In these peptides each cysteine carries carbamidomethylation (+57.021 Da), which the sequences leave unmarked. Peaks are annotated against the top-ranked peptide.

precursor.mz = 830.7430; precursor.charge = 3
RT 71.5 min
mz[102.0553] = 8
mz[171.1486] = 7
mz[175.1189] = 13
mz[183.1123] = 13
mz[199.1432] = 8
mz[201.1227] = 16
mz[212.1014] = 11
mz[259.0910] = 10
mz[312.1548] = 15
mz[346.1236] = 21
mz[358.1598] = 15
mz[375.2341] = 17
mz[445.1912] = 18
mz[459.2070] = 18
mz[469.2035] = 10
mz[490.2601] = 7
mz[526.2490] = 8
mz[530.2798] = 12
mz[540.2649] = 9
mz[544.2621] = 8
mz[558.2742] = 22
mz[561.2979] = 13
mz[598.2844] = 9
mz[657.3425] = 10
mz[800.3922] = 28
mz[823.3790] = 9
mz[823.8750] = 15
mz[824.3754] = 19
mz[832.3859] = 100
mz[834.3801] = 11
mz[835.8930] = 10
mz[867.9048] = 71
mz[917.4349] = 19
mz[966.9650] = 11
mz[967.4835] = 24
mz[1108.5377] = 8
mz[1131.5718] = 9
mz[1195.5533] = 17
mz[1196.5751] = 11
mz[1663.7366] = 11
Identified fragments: 175.1189 y1, 375.2341 y3, 490.2601 y4, 561.2979 y5, 1108.5377 y9, 598.2844 y10^2, 832.3859 y14^2, 867.9048 y15^2, 917.4349 y16^2, 966.9650 y17^2, 201.1227 b2, 459.2070 b4, 558.2742 b5, 657.3425 b6, 1131.5718 y10-CH4SO, 800.3922 y14-CH4SO^2, 823.3790 y14-H2O^2, 823.8750 y14-NH3^2, 183.1123 b2-H2O, 312.1548 b3-H2O, 540.2649 b5-H2O, 530.2798 a5, 171.1486 internal-VV-CO, 199.1432 internal-VV, 212.1014 internal-PN, 259.0910 internal-EE, 346.1236 internal-SEE, 358.1598 internal-EEV, 445.1912 internal-SEEV, 469.2035 internal-PNQE, 102.0553 Imm-E, 824.3754 y14-NH3^2+i
Likeliest peptide: LSEEVVVAPNQESGM(+15.99)K(+114.04)TADSLR [99%]
Calculated mass: 2489.2068 Da | Precursor mass error: +0.2 ppm | Matched intensity: 85% | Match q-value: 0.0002 | Protein: Zinc finger CCCH domain-containing protein 14 (ZC3H14, Q6PJT7) | Location: 474-495 | Residues the ladder does not order: L1-S2, P9-E12, G14-T17, S20-L21

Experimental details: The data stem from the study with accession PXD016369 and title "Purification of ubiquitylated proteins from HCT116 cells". This one is from Homo sapiens. The study asks which proteins become ubiquitylated when human colon carcinoma cells are exposed to hyperosmotic stress. HCT116 cells were treated with 0.2 M sucrose for 0, 15 or 30 min in two biological replicate experiments, and di-Gly (ubiquitin remnant) peptides were profiled label-free. Digestion: trypsin. Instrument = Q Exactive.